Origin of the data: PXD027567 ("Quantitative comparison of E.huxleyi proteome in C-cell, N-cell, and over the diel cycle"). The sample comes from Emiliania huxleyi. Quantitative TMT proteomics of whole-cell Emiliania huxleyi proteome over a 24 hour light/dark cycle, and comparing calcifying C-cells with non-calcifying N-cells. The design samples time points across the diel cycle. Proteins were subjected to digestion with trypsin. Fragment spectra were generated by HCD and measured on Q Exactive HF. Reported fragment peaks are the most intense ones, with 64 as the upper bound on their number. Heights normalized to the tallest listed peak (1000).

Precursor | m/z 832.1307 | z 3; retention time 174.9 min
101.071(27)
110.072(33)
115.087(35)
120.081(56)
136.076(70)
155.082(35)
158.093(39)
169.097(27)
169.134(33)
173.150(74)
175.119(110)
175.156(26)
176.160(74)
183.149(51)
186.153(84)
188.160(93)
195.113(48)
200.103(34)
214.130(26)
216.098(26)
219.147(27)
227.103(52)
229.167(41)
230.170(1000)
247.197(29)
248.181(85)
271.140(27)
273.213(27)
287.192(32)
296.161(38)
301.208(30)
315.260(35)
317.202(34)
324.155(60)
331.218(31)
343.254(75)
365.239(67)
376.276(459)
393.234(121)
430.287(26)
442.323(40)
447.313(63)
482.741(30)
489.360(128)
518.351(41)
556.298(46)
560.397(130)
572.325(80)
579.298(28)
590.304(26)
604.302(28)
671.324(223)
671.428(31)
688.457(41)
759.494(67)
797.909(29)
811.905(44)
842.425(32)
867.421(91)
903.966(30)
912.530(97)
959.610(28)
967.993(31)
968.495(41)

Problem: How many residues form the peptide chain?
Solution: 18 amino acid residues.

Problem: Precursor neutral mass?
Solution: The m/z less the proton mass (1.00728), all multiplied by 3, is 2493.370 Da.

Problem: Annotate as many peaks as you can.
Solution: y1+ = 376.276; y2+ = 489.360; y3+ = 560.397; y4+ = 688.457; y5+ = 759.494; y7+ = 959.610; y15++ = 912.530; b1+ = 393.234; b2+ = 556.298; b3+ = 671.324; b8++ = 604.302; b12++ = 811.905; b14++ = 903.966; b15++ = 967.993; y4-NH3+ = 671.428; b5-NH3+ = 867.421; b6-NH3++ = 482.741; a1+ = 365.239; int(AQA) = 271.140; int(PPE) = 324.155; Imm-Q = 101.071; Imm-Y = 136.076; cleaved tag = 230.170; b15++ iso1 = 968.495

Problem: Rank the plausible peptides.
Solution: (tmt)-YYDGRPPELSQSIAQALK(tmt) (99%)

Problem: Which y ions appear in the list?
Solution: y1, y2, y3, y4, y5, y7 and y15.

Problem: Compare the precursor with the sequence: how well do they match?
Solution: Compared with the calculated m/z (832.1284), the error amounts to +2.8 ppm.

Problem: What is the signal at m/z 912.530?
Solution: The peak at m/z 912.530 is the ion y15++, which here means the last 15 residues (GRPPELSQSIAQALK), charge 2+.

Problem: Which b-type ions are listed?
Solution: b1, b2, b3, b8, b12, b14 and b15.